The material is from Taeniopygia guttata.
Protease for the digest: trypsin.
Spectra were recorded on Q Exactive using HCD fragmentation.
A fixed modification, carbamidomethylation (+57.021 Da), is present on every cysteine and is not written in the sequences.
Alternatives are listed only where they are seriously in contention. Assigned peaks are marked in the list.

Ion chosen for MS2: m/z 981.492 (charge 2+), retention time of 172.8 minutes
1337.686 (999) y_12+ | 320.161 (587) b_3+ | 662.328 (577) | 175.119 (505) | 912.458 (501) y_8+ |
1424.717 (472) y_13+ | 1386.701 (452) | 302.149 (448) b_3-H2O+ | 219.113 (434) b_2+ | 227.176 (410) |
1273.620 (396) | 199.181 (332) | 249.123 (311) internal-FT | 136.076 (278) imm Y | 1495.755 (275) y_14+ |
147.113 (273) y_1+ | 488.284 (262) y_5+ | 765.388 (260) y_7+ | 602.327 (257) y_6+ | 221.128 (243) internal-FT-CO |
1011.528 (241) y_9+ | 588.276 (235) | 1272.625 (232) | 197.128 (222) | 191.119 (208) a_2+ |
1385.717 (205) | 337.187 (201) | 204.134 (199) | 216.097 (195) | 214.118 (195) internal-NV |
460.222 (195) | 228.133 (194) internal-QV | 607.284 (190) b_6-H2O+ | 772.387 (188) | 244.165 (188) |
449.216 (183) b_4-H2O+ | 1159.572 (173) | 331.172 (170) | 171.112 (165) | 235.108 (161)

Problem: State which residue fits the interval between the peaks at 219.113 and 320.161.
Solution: The difference is 101.048, which corresponds to threonine (T), residue mass 101.048.

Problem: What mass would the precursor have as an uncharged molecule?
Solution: Applying (m/z − 1.00728) × 2 yields 1960.969 Da.

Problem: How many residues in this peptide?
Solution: 18 residues in total.

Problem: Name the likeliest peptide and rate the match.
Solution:
* AFTFASPTQVFYNGANVK: very strong